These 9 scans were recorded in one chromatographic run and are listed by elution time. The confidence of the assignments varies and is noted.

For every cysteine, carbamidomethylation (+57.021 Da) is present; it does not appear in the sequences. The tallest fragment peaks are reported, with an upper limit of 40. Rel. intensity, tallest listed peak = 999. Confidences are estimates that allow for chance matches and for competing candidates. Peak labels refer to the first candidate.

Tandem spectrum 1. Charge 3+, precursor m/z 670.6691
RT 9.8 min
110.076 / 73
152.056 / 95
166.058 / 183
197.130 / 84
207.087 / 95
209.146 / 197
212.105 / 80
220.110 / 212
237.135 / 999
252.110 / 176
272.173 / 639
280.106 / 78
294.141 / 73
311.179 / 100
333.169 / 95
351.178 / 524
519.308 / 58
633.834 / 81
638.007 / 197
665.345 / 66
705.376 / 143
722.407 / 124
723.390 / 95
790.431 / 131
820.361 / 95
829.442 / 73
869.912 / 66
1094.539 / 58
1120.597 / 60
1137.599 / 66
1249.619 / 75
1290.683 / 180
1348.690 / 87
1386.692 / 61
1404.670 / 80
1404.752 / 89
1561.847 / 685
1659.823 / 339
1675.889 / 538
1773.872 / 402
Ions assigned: [(197.130, "internal PV"), (212.105, "internal NP"), (237.135, "b2"), (252.110, "internal HN"), (272.173, "y2"), (333.169, "b3-H2O"), (351.178, "b3"), (633.834, "y11-H3PO4++"), (638.007, "prec-H3PO4+++"), (722.407, "y6-H3PO4"), (869.912, "b15++"), (1561.847, "y14-H3PO4"), (1659.823, "y14"), (1675.889, "y15-H3PO4"), (1773.872, "y15")]
What it could be:
  VHNPVVESSIQPQRS[+79.9663]PR (0.85)

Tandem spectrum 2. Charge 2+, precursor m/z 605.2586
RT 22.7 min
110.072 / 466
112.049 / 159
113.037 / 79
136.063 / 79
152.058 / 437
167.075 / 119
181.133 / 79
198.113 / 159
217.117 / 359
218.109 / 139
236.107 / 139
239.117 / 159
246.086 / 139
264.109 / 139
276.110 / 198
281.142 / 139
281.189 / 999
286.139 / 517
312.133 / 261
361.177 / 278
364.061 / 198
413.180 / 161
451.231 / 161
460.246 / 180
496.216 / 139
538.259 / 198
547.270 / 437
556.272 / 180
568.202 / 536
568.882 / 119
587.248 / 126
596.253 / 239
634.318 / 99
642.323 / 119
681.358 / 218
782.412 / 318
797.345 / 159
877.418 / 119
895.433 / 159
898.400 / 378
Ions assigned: [(110.072, "H immonium"), (217.117, "y2"), (286.139, "y3-H3PO4"), (312.133, "b3"), (413.180, "b4"), (496.216, "b5-H2O"), (556.272, "prec-H3PO4++"), (568.202, "y5"), (596.253, "prec-H2O++"), (642.323, "b6"), (797.345, "y7"), (895.433, "b9-H3PO4"), (898.400, "y8")]
What it could be:
  SSHTTKPSS[+79.9663]PT (0.65)
  SSHTTKPS[+79.9663]SPT (0.30)
Positional isomers that this scan does not fully resolve.

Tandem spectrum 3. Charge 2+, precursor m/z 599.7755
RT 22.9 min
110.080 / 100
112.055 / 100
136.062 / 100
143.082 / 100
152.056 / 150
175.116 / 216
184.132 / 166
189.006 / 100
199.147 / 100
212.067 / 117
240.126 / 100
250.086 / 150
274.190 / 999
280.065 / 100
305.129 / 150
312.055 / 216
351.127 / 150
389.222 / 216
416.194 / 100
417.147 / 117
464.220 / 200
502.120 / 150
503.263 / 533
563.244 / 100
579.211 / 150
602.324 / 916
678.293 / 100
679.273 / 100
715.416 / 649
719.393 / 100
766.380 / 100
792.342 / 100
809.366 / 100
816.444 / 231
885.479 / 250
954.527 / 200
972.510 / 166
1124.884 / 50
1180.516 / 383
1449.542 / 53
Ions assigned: [(175.116, "y1"), (274.190, "y2"), (389.222, "y3"), (503.263, "y4"), (579.211, "b5-H2O"), (602.324, "y5"), (678.293, "b6-H2O"), (679.273, "b6-NH3"), (715.416, "y6"), (792.342, "b7-H2O"), (816.444, "y7"), (885.479, "y8-H3PO4"), (972.510, "y9-H3PO4")]
What it could be:
  QSS[+79.9663]TLVNDVR (0.60)
  QSST[+79.9663]LVNDVR (0.20)
  QS[+79.9663]STLVNDVR (0.15)
Positional isomers that this scan does not fully resolve.

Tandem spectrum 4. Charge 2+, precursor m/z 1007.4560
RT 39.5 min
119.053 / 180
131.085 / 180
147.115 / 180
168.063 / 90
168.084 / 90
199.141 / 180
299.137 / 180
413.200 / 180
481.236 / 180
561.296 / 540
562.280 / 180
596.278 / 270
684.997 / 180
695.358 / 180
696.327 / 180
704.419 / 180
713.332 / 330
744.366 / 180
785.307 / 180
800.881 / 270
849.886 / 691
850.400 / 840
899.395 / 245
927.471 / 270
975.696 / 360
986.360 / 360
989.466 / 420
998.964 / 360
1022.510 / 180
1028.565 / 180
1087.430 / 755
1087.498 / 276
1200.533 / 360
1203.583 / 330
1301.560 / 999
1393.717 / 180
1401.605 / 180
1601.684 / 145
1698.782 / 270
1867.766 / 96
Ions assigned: [(147.115, "y1"), (299.137, "internal PSN"), (413.200, "b4"), (561.296, "y5"), (596.278, "b6-H2O"), (696.327, "b7-NH3"), (785.307, "y7"), (800.881, "y16-H3PO4++"), (849.886, "y16++"), (927.471, "b9"), (989.466, "y10-H3PO4"), (1087.430, "y10"), (1200.533, "y11"), (1203.583, "y12-H3PO4"), (1301.560, "y12"), (1601.684, "y15"), (1698.782, "y16"), (1867.766, "b18")]
What it could be:
  TDVPSNVTLTSNGS[+79.9663]PSETK (0.85)

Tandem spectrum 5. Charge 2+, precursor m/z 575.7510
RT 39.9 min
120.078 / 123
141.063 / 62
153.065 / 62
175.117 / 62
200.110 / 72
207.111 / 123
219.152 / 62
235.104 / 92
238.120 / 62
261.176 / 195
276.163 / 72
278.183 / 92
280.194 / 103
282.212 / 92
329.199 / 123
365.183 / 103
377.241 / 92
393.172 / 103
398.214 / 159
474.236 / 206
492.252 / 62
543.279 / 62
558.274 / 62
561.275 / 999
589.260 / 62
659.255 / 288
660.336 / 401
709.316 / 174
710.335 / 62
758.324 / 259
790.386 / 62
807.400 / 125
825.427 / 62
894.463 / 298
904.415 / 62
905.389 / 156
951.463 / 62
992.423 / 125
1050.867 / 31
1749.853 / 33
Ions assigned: [(120.078, "F immonium"), (141.063, "b2-H2O"), (175.117, "y1"), (329.199, "y3"), (365.183, "a4"), (393.172, "b4"), (398.214, "y4-H3PO4"), (474.236, "b5-H2O"), (492.252, "b5"), (561.275, "y5-H3PO4"), (659.255, "y5"), (660.336, "y6-H3PO4"), (758.324, "y6"), (807.400, "y7-H3PO4"), (894.463, "y8-H3PO4"), (905.389, "y7"), (992.423, "y8")]
What it could be:
  ASSFVYS[+79.9663]PGR (0.99)

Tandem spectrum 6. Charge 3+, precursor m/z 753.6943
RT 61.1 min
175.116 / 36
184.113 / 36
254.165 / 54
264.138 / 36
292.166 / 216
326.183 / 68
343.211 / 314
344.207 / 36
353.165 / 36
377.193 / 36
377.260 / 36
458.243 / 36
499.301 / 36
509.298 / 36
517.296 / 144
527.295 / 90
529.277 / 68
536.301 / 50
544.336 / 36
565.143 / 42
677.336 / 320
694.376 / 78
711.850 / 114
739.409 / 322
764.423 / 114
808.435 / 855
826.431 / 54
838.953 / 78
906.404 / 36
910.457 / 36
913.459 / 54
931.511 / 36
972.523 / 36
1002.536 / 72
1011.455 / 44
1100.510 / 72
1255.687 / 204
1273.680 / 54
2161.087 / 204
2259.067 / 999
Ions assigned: [(175.116, "y1"), (326.183, "y3-NH3"), (343.211, "y3"), (458.243, "y4"), (499.301, "a5"), (527.295, "b5"), (529.277, "y5"), (677.336, "b12++"), (711.850, "b13-H3PO4++"), (739.409, "y7"), (808.435, "b8-H3PO4"), (906.404, "b8"), (1002.536, "y10-H3PO4"), (1100.510, "y10"), (1255.687, "b12-H3PO4"), (2259.067, "prec")]
What it could be:
  LDAARPTT[+79.9663]PRPPS[+79.9663]PLADAPR (0.80)
  LDAARPT[+79.9663]TPRPPS[+79.9663]PLADAPR (0.05)
Positional isomers that this scan does not fully resolve.

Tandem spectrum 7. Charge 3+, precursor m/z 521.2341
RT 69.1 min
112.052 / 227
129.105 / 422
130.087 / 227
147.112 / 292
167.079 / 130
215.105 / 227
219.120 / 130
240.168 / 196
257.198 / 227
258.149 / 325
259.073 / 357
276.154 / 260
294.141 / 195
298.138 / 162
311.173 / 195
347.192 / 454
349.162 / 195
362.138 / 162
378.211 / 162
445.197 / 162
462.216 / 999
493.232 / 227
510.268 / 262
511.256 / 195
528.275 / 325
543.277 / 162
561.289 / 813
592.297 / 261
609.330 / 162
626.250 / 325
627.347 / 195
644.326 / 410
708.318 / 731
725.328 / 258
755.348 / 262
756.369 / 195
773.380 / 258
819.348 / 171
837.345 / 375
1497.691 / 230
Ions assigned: [(130.087, "y1-NH3"), (147.112, "y1"), (240.168, "b2-NH3"), (257.198, "b2"), (258.149, "y2-H2O"), (276.154, "y2"), (347.192, "y3"), (362.138, "internal M[+15.9949]VD"), (445.197, "y4-NH3"), (462.216, "y4"), (528.275, "b5-H3PO4"), (543.277, "y5-H2O"), (561.289, "y5"), (626.250, "b5"), (627.347, "b6-H3PO4"), (644.326, "y6-CH4SO"), (708.318, "y6"), (725.328, "b6"), (819.348, "y7-H2O"), (837.345, "b7-NH3")]
What it could be:
  KKS[+79.9663]SDVEM[+15.9949]VDAEK (0.70)
  KKSS[+79.9663]DVEM[+15.9949]VDAEK (0.25)
Positional isomers that this scan does not fully resolve.

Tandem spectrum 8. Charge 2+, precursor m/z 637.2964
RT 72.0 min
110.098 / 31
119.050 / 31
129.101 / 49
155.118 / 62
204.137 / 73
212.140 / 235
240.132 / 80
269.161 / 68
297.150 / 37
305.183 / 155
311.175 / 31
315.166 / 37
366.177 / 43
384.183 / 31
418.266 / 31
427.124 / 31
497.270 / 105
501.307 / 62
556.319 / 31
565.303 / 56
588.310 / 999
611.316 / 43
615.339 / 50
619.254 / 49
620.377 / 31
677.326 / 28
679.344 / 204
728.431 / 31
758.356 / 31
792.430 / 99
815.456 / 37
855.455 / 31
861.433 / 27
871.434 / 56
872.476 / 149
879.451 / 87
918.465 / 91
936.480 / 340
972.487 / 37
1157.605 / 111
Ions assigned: [(129.101, "y1-H2O"), (204.137, "y2"), (240.132, "b3-H3PO4"), (305.183, "y3"), (315.166, "internal SLN"), (384.183, "b5-H3PO4"), (418.266, "y4"), (497.270, "b6-H3PO4"), (501.307, "y5-CH4SO"), (565.303, "y5"), (588.310, "prec-H3PO4++"), (611.316, "b7-H3PO4"), (679.344, "y6"), (728.431, "y7-CH4SO"), (758.356, "b8-H3PO4"), (792.430, "y7"), (871.434, "b9-H3PO4"), (879.451, "y8"), (918.465, "y9-H2O"), (936.480, "y9"), (972.487, "b10-H3PO4")]
What it could be:
  GS[+79.9663]LGSLNM[+15.9949]ITGK (0.98)

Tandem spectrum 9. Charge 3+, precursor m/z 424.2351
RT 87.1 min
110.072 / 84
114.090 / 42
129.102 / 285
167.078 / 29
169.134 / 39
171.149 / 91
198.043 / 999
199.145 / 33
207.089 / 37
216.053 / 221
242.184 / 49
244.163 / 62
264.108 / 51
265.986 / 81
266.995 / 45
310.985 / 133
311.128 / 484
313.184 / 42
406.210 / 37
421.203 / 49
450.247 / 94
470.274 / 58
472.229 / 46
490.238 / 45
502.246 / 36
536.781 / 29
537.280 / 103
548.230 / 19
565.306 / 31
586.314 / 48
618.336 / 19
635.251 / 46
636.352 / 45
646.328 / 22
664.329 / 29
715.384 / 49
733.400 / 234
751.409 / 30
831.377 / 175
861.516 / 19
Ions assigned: [(110.072, "H immonium"), (129.102, "y1-H2O"), (171.149, "a2"), (199.145, "b2"), (244.163, "y2"), (313.184, "y3-H3PO4"), (450.247, "y4-H3PO4"), (536.781, "y9++"), (537.280, "y5-H3PO4"), (548.230, "y4"), (586.314, "y10++"), (635.251, "y5"), (636.352, "y6-H3PO4"), (733.400, "y7-H3PO4"), (831.377, "y7")]
What it could be:
  VVLKPVSHS[+79.9663]PK (0.99)

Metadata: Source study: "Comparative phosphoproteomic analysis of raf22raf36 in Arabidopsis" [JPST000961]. Sample from Arabidopsis thaliana. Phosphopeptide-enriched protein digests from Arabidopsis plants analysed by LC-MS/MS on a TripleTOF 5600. Cleaved with trypsin. MS used: TripleTOF 5600.